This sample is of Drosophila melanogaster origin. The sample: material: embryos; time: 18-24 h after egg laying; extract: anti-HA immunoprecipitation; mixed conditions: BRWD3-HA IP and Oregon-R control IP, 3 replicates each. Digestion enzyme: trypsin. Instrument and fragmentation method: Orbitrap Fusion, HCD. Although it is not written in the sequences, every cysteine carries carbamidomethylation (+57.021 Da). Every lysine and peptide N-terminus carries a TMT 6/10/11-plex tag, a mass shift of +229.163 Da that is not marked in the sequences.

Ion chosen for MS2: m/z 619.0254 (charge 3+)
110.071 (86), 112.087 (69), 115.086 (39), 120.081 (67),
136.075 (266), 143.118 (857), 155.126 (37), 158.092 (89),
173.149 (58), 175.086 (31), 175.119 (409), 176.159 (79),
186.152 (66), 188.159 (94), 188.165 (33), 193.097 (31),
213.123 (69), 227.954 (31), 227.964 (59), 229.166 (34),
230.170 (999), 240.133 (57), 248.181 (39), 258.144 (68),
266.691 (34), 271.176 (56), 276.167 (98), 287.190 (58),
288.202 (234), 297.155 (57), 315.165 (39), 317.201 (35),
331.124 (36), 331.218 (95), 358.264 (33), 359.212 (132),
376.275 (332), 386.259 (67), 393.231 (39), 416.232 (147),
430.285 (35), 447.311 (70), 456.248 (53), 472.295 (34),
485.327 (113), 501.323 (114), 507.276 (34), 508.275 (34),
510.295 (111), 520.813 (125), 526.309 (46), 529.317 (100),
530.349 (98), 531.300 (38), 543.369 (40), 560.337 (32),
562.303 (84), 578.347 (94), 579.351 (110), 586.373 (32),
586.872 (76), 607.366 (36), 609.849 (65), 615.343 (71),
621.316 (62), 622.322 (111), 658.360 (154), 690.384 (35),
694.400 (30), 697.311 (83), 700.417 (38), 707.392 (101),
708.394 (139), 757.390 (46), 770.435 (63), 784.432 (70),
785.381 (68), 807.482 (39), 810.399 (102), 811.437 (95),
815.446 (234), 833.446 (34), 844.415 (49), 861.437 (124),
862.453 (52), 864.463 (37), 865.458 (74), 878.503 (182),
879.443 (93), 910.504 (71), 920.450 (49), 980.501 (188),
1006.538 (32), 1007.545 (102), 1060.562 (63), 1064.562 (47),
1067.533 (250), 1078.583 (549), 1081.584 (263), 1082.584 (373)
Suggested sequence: GVVTNDIVGRPTEIR, 0.99
Modified residues: only the fixed ones
Molecular formula: C77[13C]4H140N23[15N]O25
Intensity explained: 26%
Backbone bonds with an ion: 9 of 14
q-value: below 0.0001
From protein: Uninflatable, isoform C (uif, E1JHA6)
Protein positions: 1365-1379
Species: Drosophila melanogaster
Precursor neutral mass: 1854.054 Da
Stretches of unproven order: I7-R10, P11-E13
Fragment ions: [(230.170, "whole tag"), (175.119, "y1"), (288.202, "y2"), (815.446, "b6"), (520.813, "y9 2+"), (485.327, "b3"), (811.437, "y7-NH3"), (158.092, "y1-NH3"), (615.343, "y5"), (784.432, "b13 2+"), (112.087, "imm R-NH3"), (386.259, "b2"), (287.190, "b1"), (271.176, "y2-NH3"), (700.417, "b5"), (358.264, "a2"), (586.373, "b4")]